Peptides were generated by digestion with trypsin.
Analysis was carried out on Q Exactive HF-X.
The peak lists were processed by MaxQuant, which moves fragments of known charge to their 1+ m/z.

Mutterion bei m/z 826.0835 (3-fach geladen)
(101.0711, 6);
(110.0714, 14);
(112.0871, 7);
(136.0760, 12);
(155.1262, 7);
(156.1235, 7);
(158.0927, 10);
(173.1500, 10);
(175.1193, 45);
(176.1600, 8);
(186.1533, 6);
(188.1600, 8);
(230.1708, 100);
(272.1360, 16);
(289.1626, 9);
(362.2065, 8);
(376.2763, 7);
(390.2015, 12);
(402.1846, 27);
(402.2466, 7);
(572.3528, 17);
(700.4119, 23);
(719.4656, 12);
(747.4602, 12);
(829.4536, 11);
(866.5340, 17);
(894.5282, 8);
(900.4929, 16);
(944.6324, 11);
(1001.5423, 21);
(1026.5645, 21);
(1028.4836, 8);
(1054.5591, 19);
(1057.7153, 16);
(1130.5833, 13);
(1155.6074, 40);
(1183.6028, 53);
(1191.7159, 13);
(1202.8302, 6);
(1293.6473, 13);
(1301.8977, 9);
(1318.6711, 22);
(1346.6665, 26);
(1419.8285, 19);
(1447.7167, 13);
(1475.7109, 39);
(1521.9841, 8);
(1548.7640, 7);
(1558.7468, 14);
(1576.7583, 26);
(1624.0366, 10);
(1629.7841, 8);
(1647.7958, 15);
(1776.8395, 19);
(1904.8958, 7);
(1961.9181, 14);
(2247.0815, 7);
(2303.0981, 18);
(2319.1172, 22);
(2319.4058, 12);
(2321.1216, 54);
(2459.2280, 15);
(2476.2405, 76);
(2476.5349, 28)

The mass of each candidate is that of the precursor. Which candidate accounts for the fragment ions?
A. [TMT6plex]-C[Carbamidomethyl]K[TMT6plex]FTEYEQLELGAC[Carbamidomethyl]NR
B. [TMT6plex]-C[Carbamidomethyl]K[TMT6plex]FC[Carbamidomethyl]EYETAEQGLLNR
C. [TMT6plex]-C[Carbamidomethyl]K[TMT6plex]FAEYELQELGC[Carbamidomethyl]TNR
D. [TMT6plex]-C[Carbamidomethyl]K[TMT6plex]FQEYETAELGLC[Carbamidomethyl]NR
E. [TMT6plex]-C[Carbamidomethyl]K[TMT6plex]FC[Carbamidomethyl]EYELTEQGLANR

Option B: [TMT6plex]-C[Carbamidomethyl]K[TMT6plex]FC[Carbamidomethyl]EYETAEQGLLNR. The matched b and y ions number 5 for A, 22 for B, 5 for C, 5 for D and 12 for E.

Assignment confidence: 0.99
Labelled peaks: 101.0711 (imm Q), 112.0871 (imm R-NH3), 136.0760 (imm Y), 158.0927 (y1-NH3), 175.1193 (y1), 230.1708 (tag ion), 272.1360 (y2-NH3), 289.1626 (y2), 362.2065 (a1), 390.2015 (b1), 402.2466 (y3), 572.3528 (y5), 700.4119 (y6), 719.4656 (a2), 747.4602 (b2), 829.4536 (y7), 866.5340 (a3), 894.5282 (b3), 900.4929 (y8), 1001.5423 (y9), 1026.5645 (a4), 1054.5591 (b4), 1130.5833 (y10), 1155.6074 (a5), 1183.6028 (b5), 1293.6473 (y11), 1318.6711 (a6), 1346.6665 (b6), 1447.7167 (a7), 1475.7109 (b7), 1548.7640 (a8), 1558.7468 (b8-H2O), 1576.7583 (b8), 1629.7841 (b9-H2O), 1647.7958 (b9), 1776.8395 (b10), 1904.8958 (b11), 1961.9181 (b12), 2476.2405 (precursor)